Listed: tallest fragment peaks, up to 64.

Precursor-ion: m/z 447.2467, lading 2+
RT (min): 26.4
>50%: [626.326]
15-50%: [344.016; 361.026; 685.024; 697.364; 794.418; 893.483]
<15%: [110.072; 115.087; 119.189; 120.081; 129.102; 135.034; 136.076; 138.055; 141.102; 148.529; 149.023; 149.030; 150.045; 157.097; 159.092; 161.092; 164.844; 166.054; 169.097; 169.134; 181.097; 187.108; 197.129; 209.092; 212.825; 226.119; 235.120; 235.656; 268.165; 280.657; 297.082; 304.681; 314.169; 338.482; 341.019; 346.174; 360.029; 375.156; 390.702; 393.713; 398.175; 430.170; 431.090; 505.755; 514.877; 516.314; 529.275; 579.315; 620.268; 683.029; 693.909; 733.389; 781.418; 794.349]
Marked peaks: 161.09 = y2+, 529.28 = y5+, 626.33 = y6+, 697.36 = y7+, 794.42 = y8+, 197.13 = b2+, 268.17 = b3+, 393.71 = b8-H2O++, 169.13 = a2+, 893.48 = precursor+
Proposed peptide: VPAPPDRAA [fairly high, 85%]; alternatively VPAPADRAP [very low, 15%]
Modified residues: none
Elemental formula: C39H64N12O12
Matched intensity: 40%
Bond coverage: 5 of 8
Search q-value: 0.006
Source protein: DENN domain-containing protein 1A (DENND1A, Q8TEH3)
Position in protein: 558-566
Neutral mass: 892.479 Da

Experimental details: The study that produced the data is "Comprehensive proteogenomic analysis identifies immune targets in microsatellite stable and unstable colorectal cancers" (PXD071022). Species of origin: Homo sapiens. Recorded for this sample: material: primary tumor tissue (colon); clinical group: colorectal adenocarcinoma; extract: HLA class I peptides (W6/32 immunoprecipitation). Protease treatment was omitted before the peptides were measured. Acquisition was done on Orbitrap Ascend.